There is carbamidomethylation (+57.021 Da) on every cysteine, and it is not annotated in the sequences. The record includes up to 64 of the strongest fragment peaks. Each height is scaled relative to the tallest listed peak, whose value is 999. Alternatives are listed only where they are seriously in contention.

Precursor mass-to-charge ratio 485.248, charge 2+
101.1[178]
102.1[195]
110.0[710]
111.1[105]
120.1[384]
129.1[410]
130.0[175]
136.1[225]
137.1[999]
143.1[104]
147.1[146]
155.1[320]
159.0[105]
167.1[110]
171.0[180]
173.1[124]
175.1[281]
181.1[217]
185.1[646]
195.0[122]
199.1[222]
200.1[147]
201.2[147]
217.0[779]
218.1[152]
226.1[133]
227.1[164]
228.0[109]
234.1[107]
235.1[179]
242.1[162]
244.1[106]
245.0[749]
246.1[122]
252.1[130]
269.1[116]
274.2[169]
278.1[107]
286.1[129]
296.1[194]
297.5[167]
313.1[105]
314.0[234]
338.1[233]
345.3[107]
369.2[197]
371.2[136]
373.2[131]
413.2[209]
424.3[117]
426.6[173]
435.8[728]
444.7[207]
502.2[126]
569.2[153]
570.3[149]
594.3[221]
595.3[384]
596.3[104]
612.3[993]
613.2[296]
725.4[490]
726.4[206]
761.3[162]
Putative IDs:
1. DEIQAVER[Label:13C(6)15N(4)] | 0.99
Modifications: a heavy SILAC label on R8
Elemental formula: C33[13C]6H66N8[15N]4O16
Protein: Cytoplasmic aconitate hydratase (ACO1, P21399)
Protein's organism: Homo sapiens
Measured neutral mass: 968.481 Da
Fragment assignments:
612.3: y5
217.0: a2
245.0: b2
185.1: y1
725.4: y6
595.3: y5-17
613.2: y5 isotope
314.0: y2
594.3: y5-18
413.2: y3
726.4: y6 isotope
296.1: y2-18
227.1: b2-18
167.1: y1-18
596.3: y5-17 isotope

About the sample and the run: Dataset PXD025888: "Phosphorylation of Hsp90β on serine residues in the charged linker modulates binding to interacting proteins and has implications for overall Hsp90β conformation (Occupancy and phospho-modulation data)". The origin of the sample is Homo sapiens. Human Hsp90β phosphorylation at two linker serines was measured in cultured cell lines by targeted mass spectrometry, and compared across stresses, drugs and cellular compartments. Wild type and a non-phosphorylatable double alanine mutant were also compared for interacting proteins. The instrument used was Orbitrap Fusion. Fragment tolerance: 0.5 m/z.